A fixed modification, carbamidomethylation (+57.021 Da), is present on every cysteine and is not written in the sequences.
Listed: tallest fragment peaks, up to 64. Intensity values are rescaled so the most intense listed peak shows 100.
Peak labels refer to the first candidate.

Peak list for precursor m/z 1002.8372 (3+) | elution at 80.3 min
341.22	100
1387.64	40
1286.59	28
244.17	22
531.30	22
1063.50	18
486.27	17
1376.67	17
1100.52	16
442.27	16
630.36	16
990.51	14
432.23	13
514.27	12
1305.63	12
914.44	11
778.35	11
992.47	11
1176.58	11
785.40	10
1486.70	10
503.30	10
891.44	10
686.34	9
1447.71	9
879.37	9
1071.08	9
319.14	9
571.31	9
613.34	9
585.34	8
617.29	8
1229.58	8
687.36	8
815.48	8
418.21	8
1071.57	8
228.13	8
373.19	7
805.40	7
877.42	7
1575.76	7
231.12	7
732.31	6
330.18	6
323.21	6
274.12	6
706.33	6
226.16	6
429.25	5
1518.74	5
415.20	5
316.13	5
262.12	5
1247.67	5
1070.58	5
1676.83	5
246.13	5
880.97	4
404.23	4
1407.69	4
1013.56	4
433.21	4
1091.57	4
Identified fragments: 226.16 [y2-H2O], 228.13 [int. NL], 244.17 [y2], 246.13 [int. CL-CO], 262.12 [int. FN], 274.12 [int. CL], 316.13 [int. EW], 319.14 [int. GFN], 323.21 [y3-H2O], 341.22 [y3], 373.19 [int. CLV], 415.20 [int. WEV], 418.21 [b4], 432.23 [int. GFNL], 442.27 [y4], 503.30 [a5], 514.27 [b5-NH3], 531.30 [b5], 571.31 [y5], 613.34 [b6-NH3], 630.36 [b6], 686.34 [y6], 706.33 [int. PTSFCL], 785.40 [y7], 815.48 [b8], 880.97 [b17-NH3^2], 914.44 [y8], 1013.56 [b10], 1100.52 [y9], 1229.58 [y10], 1247.67 [b12], 1286.59 [y11], 1387.64 [y12], 1407.69 [b13], 1486.70 [y13]
Best match: VGFNLVGKPTSFCLVTGEWEVDETPPK
Probability: 99%
Next best: -
Modified residues: only the fixed ones
Chemical formula: C137H208N32O42S
Error: +1.8 ppm
Matched intensity: 65%
Bond coverage: 19 of 26
Source protein: Sushi, von Willebrand factor type A, EGF and pentraxin domain-containing protein 1 (DPMN_082738, A0A9D3Y9T2)
Residues: 1624-1650
Likely interfering peptide: MVVTGAAAEIALFDACNPR (2+, m/z 1003.50): 231.12 [b2], 330.18 [b3], 617.29 [y5], 732.31 [y6], 992.47 [y8], 1063.50 [y9], 1176.58 [y10], 1305.63 [y11], 1376.67 [y12], 1447.71 [y13], 1518.74 [y14], 1575.76 [y15]

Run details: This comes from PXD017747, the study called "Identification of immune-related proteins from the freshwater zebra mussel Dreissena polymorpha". Organism of origin: Dreissena polymorpha. Digestion was done with trypsin. MS/MS acquired on Q Exactive HF.